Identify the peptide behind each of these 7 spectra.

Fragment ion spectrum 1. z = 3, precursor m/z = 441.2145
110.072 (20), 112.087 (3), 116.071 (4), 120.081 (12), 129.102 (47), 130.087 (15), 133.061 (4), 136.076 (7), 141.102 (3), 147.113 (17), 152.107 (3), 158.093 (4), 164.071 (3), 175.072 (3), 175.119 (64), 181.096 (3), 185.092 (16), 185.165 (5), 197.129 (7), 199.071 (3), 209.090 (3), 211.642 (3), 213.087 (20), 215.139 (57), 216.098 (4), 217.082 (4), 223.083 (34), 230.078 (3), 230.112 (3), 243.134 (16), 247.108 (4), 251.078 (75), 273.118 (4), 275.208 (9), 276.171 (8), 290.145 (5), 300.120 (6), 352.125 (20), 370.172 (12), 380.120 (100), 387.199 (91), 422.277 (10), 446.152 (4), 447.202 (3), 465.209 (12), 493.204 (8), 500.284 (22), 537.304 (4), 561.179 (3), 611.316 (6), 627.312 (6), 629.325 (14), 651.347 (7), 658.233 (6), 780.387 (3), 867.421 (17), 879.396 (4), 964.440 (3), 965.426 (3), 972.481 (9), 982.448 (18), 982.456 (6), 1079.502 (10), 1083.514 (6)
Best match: LEPDSENDFKK - 99%
Chemical formula: C57H88N14O22 | Theoretical neutral mass: 1320.6198 Da | Precursor error: +1.4 ppm
Annotation:
110.072 20 ?
112.087 3 ?
116.071 4 ?
120.081 12 immonium F
129.102 47 y1-H2O
130.087 15 y1-NH3
133.061 4 ?
136.076 7 ?
141.102 3 ?
147.113 17 y1
152.107 3 ?
158.093 4 ?
164.071 3 ?
175.072 3 ?
175.119 64 ?
181.096 3 ?
185.092 16 ?
185.165 5 ?
197.129 7 ?
199.071 3 ?
209.090 3 ?
211.642 3 y3^2+
213.087 20 ?
215.139 57 a2
216.098 4 ?
217.082 4 ?
223.083 34 ?
230.078 3 ?
230.112 3 ?
243.134 16 b2
247.108 4 ?
251.078 75 ?
273.118 4 ?
275.208 9 y2
276.171 8 ?
290.145 5 ?
300.120 6 int(PDS)
352.125 20 ?
370.172 12 ?
380.120 100 ?
387.199 91 ?
422.277 10 y3
446.152 4 int(DSEN)
447.202 3 ?
465.209 12 ?
493.204 8 ?
500.284 22 ?
537.304 4 y4
561.179 3 ?
611.316 6 ?
627.312 6 ?
629.325 14 ?
651.347 7 y5
658.233 6 int(PDSEND)
780.387 3 y6
867.421 17 y7
879.396 4 ?
964.440 3 y8-H2O
965.426 3 y8-NH3
972.481 9 ?
982.448 18 y8
982.456 6 ?
1079.502 10 y9
1083.514 6 ?

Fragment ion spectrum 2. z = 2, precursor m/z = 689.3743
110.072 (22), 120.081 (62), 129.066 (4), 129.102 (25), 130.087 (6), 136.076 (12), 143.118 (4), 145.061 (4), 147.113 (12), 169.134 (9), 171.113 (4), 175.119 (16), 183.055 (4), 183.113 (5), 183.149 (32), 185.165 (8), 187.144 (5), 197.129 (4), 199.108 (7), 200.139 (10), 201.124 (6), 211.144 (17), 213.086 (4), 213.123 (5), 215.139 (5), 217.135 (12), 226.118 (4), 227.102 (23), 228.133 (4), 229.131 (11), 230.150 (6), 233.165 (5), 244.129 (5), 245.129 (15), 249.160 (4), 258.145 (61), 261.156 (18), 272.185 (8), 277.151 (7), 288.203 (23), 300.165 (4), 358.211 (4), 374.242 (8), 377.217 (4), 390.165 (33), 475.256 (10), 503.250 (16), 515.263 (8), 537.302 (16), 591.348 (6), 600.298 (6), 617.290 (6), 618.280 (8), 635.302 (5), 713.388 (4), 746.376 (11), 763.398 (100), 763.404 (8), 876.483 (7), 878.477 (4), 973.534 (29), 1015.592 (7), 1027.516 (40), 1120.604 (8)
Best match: SGIFPIPEYLNK - 99%
Chemical formula: C66H100N14O18 | Theoretical neutral mass: 1376.7340 Da | Precursor error: +0.0 ppm
Annotation:
110.072 22 ?
120.081 62 immonium F
129.066 4 ?
129.102 25 y1-H2O
130.087 6 y1-NH3
136.076 12 immonium Y
143.118 4 int(GI-CO)
145.061 4 b2
147.113 12 y1
169.134 9 ?
171.113 4 int(GI)
175.119 16 ?
183.055 4 ?
183.113 5 ?
183.149 32 int(PI-CO)
185.165 8 ?
187.144 5 ?
197.129 4 ?
199.108 7 int(PE-CO)
200.139 10 int(LN-CO)
201.124 6 ?
211.144 17 int(PI)
213.086 4 ?
213.123 5 ?
215.139 5 ?
217.135 12 int(FP-CO)
226.118 4 ?
227.102 23 int(PE)
228.133 4 int(LN)
229.131 11 ?
230.150 6 a3
233.165 5 ?
244.129 5 y2-NH3
245.129 15 int(FP)
249.160 4 ?
258.145 61 b3
261.156 18 y2
272.185 8 ?
277.151 7 ?
288.203 23 ?
300.165 4 ?
358.211 4 int(IFP)
374.242 8 y3
377.217 4 ?
390.165 33 int(PEY)
475.256 10 ?
503.250 16 int(IPEY)
515.263 8 ?
537.302 16 y4
591.348 6 ?
600.298 6 ?
617.290 6 int(PEYLN)
618.280 8 ?
635.302 5 ?
713.388 4 int(PIPEYL)
746.376 11 y6-NH3
763.398 100 y6
763.404 8 ?
876.483 7 y7
878.477 4 ?
973.534 29 y8
1015.592 7 ?
1027.516 40 ?
1120.604 8 y9

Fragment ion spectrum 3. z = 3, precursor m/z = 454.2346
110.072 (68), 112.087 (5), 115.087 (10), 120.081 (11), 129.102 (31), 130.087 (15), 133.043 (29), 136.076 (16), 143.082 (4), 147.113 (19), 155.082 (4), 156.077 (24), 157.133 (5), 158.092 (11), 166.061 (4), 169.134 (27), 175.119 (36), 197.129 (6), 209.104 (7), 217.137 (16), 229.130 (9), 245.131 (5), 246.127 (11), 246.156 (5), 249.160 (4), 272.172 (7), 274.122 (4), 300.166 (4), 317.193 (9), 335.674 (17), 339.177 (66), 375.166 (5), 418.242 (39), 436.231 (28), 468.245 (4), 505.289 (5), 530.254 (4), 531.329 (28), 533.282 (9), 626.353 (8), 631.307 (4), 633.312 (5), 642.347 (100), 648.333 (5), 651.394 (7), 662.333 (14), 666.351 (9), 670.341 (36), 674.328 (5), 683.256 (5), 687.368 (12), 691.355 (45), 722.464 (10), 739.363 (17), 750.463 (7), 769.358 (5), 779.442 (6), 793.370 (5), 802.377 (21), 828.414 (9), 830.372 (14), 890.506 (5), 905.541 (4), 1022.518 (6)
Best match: (-17.03)-QARPPHC(+57.02)LTAAR - 99%
Chemical formula: C57H93N21O16S | Theoretical neutral mass: 1359.6830 Da | Precursor error: -0.7 ppm
Annotation:
110.072 68 immonium H
112.087 5 immonium R-NH3
115.087 10 int(AA-CO)
120.081 11 ?
129.102 31 ?
130.087 15 ?
133.043 29 immonium C(cam)
136.076 16 ?
143.082 4 int(AA)
147.113 19 ?
155.082 4 a2
156.077 24 ?
157.133 5 ?
158.092 11 y1-NH3
166.061 4 ?
169.134 27 ?
175.119 36 y1
197.129 6 ?
209.104 7 ?
217.137 16 ?
229.130 9 y2-NH3
245.131 5 ?
246.127 11 int(C(+57.02)L-CO)
246.156 5 y2
249.160 4 ?
272.172 7 ?
274.122 4 int(C(+57.02)L)
300.166 4 y3-NH3
317.193 9 y3
335.674 17 b6^2+
339.177 66 b3
375.166 5 ?
418.242 39 y4
436.231 28 b4
468.245 4 ?
505.289 5 a5
530.254 4 ?
531.329 28 y5
533.282 9 b5
626.353 8 ?
631.307 4 ?
633.312 5 ?
642.347 100 a6
648.333 5 ?
651.394 7 ?
662.333 14 ?
666.351 9 ?
670.341 36 b6
674.328 5 y6-NH3
683.256 5 ?
687.368 12 ?
691.355 45 y6
722.464 10 ?
739.363 17 ?
750.463 7 ?
769.358 5 ?
779.442 6 ?
793.370 5 ?
802.377 21 a7
828.414 9 y7
830.372 14 b7
890.506 5 ?
905.541 4 ?
1022.518 6 y9

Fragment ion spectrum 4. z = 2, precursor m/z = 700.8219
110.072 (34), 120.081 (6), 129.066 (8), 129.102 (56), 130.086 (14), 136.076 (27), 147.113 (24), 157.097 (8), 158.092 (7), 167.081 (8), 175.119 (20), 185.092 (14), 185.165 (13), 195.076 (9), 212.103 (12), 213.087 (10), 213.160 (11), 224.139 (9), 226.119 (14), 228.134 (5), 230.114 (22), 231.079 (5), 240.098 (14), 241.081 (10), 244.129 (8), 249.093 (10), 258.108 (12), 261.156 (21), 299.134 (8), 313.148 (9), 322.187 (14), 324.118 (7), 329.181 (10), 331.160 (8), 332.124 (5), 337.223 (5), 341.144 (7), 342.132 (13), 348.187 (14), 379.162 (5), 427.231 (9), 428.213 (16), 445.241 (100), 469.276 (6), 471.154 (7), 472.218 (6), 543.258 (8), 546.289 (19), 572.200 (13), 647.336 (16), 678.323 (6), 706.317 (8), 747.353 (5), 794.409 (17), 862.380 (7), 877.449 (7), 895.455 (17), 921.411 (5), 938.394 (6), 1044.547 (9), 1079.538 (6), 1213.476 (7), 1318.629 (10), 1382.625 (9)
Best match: QETM(+15.99)TFTTPSNK - 99%
Chemical formula: C58H93N15O23S | Theoretical neutral mass: 1399.6289 Da | Precursor error: +0.2 ppm
Annotation:
110.072 34 ?
120.081 6 immonium F
129.066 8 ?
129.102 56 y1-H2O
130.086 14 y1-NH3
136.076 27 ?
147.113 24 y1
157.097 8 int(PS-CO)
158.092 7 ?
167.081 8 int(PS-H2O)
175.119 20 ?
185.092 14 int(PS)
185.165 13 ?
195.076 9 ?
212.103 12 ?
213.087 10 ?
213.160 11 ?
224.139 9 ?
226.119 14 ?
228.134 5 ?
230.114 22 a2
231.079 5 int(TM(+15.99)-H2O)
240.098 14 b2-H2O
241.081 10 b2-NH3
244.129 8 y2-NH3
249.093 10 int(TM(+15.99))
258.108 12 b2
261.156 21 y2
299.134 8 int(PSN)
313.148 9 ?
322.187 14 ?
324.118 7 ?
329.181 10 ?
331.160 8 a3
332.124 5 ?
337.223 5 ?
341.144 7 b3-H2O
342.132 13 b3-NH3
348.187 14 y3
379.162 5 ?
427.231 9 y4-H2O
428.213 16 y4-NH3
445.241 100 y4
469.276 6 ?
471.154 7 ?
472.218 6 ?
543.258 8 ?
546.289 19 y5
572.200 13 ?
647.336 16 y6
678.323 6 ?
706.317 8 ?
747.353 5 ?
794.409 17 y7
862.380 7 ?
877.449 7 y8-H2O
895.455 17 y8
921.411 5 ?
938.394 6 b8-H2O
1044.547 9 ?
1079.538 6 y10-CH4SO
1213.476 7 ?
1318.629 10 ?
1382.625 9 ?

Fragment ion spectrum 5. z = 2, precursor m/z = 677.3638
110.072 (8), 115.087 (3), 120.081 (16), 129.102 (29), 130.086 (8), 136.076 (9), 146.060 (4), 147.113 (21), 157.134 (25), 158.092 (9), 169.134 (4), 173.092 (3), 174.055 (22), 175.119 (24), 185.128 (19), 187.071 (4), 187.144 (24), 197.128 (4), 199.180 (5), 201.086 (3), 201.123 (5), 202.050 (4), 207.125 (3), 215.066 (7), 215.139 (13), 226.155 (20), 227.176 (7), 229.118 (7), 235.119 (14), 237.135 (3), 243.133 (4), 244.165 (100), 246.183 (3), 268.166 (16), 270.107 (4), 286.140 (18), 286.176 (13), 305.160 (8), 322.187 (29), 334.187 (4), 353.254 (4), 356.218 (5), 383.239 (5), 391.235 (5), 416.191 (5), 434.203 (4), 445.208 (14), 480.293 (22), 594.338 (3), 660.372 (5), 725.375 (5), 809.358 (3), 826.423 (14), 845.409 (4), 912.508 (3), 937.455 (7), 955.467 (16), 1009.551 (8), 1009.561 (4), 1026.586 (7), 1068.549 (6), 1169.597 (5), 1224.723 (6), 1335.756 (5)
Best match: ALTLETMNPHVK - 99%
Chemical formula: C59H100N16O18S | Theoretical neutral mass: 1352.7122 Da | Precursor error: +0.6 ppm
Annotation:
110.072 8 immonium H
115.087 3 ?
120.081 16 ?
129.102 29 y1-H2O
130.086 8 y1-NH3
136.076 9 ?
146.060 4 ?
147.113 21 y1
157.134 25 a2
158.092 9 ?
169.134 4 ?
173.092 3 ?
174.055 22 ?
175.119 24 ?
185.128 19 b2
187.071 4 ?
187.144 24 ?
197.128 4 ?
199.180 5 ?
201.086 3 ?
201.123 5 ?
202.050 4 ?
207.125 3 ?
215.066 7 ?
215.139 13 ?
226.155 20 ?
227.176 7 ?
229.118 7 ?
235.119 14 ?
237.135 3 ?
243.133 4 ?
244.165 100 ?
246.183 3 y2
268.166 16 b3-H2O
270.107 4 ?
286.140 18 ?
286.176 13 b3
305.160 8 ?
322.187 29 ?
334.187 4 int(PHV)
353.254 4 ?
356.218 5 ?
383.239 5 y3
391.235 5 ?
416.191 5 ?
434.203 4 ?
445.208 14 ?
480.293 22 y4
594.338 3 y5
660.372 5 ?
725.375 5 y6
809.358 3 ?
826.423 14 y7
845.409 4 ?
912.508 3 ?
937.455 7 y8-H2O
955.467 16 y8
1009.551 8 ?
1009.561 4 ?
1026.586 7 ?
1068.549 6 y9
1169.597 5 y10
1224.723 6 ?
1335.756 5 ?

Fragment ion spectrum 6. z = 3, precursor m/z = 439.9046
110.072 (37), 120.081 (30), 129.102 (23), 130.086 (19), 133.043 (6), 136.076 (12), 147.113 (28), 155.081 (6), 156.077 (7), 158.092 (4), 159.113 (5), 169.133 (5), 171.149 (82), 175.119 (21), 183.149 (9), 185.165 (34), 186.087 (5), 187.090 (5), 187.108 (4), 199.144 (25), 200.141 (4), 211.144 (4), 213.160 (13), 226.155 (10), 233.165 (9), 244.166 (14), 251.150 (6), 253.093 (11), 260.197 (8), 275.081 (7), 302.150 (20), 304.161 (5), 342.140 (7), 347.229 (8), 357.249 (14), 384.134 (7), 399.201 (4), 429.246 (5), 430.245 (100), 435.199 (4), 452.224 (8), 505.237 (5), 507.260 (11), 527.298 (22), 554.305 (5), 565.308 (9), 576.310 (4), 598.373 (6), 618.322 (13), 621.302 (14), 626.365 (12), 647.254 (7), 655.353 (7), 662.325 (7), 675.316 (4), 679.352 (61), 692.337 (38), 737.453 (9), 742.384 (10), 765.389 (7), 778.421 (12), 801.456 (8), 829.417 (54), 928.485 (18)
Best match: KPGFPVANC(+57.02)SIK - 99%
Chemical formula: C59H96N16O16S | Theoretical neutral mass: 1316.6911 Da | Precursor error: +0.7 ppm
Annotation:
110.072 37 ?
120.081 30 immonium F
129.102 23 y1-H2O
130.086 19 y1-NH3
133.043 6 immonium C(cam)
136.076 12 ?
147.113 28 y1
155.081 6 ?
156.077 7 ?
158.092 4 ?
159.113 5 ?
169.133 5 ?
171.149 82 ?
175.119 21 ?
183.149 9 ?
185.165 34 ?
186.087 5 ?
187.090 5 ?
187.108 4 ?
199.144 25 ?
200.141 4 ?
211.144 4 ?
213.160 13 ?
226.155 10 b2
233.165 9 ?
244.166 14 ?
251.150 6 ?
253.093 11 ?
260.197 8 y2
275.081 7 ?
302.150 20 y5-H2O^2+
304.161 5 ?
342.140 7 ?
347.229 8 y3
357.249 14 ?
384.134 7 ?
399.201 4 int(PGFP)
429.246 5 ?
430.245 100 b4
435.199 4 ?
452.224 8 ?
505.237 5 ?
507.260 11 y4
527.298 22 b5
554.305 5 ?
565.308 9 ?
576.310 4 ?
598.373 6 a6
618.322 13 ?
621.302 14 y5
626.365 12 b6
647.254 7 ?
655.353 7 ?
662.325 7 ?
675.316 4 y6-NH3
679.352 61 ?
692.337 38 y6
737.453 9 ?
742.384 10 ?
765.389 7 ?
778.421 12 ?
801.456 8 ?
829.417 54 ?
928.485 18 ?

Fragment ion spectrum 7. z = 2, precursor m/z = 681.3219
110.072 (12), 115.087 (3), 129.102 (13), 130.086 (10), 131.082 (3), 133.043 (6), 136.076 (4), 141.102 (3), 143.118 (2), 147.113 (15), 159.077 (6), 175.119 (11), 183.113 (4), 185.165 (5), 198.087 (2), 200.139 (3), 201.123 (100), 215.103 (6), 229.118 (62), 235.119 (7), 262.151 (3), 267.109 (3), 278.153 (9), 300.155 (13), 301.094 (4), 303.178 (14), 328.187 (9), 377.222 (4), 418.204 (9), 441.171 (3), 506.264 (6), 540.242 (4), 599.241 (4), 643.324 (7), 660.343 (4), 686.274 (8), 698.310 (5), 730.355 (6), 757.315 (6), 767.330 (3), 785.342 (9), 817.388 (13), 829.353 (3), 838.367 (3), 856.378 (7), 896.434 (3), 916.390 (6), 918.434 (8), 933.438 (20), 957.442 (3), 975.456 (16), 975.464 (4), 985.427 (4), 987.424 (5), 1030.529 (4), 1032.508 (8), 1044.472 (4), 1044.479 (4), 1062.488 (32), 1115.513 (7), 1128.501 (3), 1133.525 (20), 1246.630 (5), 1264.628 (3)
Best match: DLASGTSSHEVMK - 99%
Chemical formula: C55H92N16O22S | Theoretical neutral mass: 1360.6293 Da | Precursor error: -0.0 ppm
Annotation:
110.072 12 immonium H
115.087 3 ?
129.102 13 y1-H2O
130.086 10 y1-NH3
131.082 3 int(AS-CO)
133.043 6 ?
136.076 4 ?
141.102 3 ?
143.118 2 ?
147.113 15 y1
159.077 6 int(AS)
175.119 11 ?
183.113 4 ?
185.165 5 ?
198.087 2 ?
200.139 3 ?
201.123 100 a2
215.103 6 ?
229.118 62 b2
235.119 7 ?
262.151 3 ?
267.109 3 int(HE)
278.153 9 y2
300.155 13 b3
301.094 4 ?
303.178 14 ?
328.187 9 ?
377.222 4 y3
418.204 9 ?
441.171 3 int(SSHE)
506.264 6 y4
540.242 4 ?
599.241 4 ?
643.324 7 y5
660.343 4 ?
686.274 8 ?
698.310 5 ?
730.355 6 y6
757.315 6 ?
767.330 3 ?
785.342 9 ?
817.388 13 y7
829.353 3 ?
838.367 3 b9-H2O
856.378 7 b9
896.434 3 ?
916.390 6 ?
918.434 8 y8
933.438 20 ?
957.442 3 y9-H2O
975.456 16 y9
975.464 4 ?
985.427 4 b10
987.424 5 ?
1030.529 4 ?
1032.508 8 ?
1044.472 4 ?
1044.479 4 y10-H2O
1062.488 32 y10
1115.513 7 y11-H2O
1128.501 3 ?
1133.525 20 y11
1246.630 5 ?
1264.628 3 ?

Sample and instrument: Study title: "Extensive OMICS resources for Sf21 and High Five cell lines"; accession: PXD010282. The study's record names Spodoptera frugiperda and Trichoplusia ni. Protease: trypsin. Peaks come from MaxQuant's processed lists, in which most multiply charged fragments are given as 1+.